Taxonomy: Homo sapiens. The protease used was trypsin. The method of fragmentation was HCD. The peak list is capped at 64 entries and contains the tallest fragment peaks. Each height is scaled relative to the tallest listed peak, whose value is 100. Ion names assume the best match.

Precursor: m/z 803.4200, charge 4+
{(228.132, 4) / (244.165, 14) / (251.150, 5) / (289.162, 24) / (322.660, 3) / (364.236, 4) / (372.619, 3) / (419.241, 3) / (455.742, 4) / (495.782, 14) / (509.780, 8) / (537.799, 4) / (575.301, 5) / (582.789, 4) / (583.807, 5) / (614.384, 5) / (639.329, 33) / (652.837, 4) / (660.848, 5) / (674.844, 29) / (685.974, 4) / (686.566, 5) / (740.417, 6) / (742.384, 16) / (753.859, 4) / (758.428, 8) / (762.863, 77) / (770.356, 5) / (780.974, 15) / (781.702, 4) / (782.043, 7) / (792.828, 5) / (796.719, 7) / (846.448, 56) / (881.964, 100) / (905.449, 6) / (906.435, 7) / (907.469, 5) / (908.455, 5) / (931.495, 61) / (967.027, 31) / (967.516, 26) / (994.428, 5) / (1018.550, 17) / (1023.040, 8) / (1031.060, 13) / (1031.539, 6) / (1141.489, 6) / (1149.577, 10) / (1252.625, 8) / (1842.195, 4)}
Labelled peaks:
289.162  y2 +NR
742.384  y6
1252.625  y12
846.448  y16²⁺
881.964  y17²⁺ +A
931.495  y18²⁺ +V
967.027  y19²⁺ +A
1031.060  y20²⁺ +Q
251.150  b2 +IH
364.236  b3 +I
614.384  b5 +HL
758.428  b7 +GS
1018.550  b9 +PY
509.780  b9²⁺
1149.577  b10 +M
575.301  b10²⁺
639.329  b11²⁺ +Q
674.844  b12²⁺ +A
740.417  b7-H2O
419.241  b8-H2O²⁺
Proposed sequence: IHIHLGSPYMQAVASPVRPASPSAPLQDNR isolated at M+1 (90%)
PTMs: none
Molecular formula: C141H225N43O41S
Intensity explained: 62%
Bond coverage: 13 of 29
From protein: Filamin A-interacting protein 1-like (FILIP1L, Q4L180)
Location: 1062-1091
Precursor neutral mass: 3209.651 Da (M+1 peak)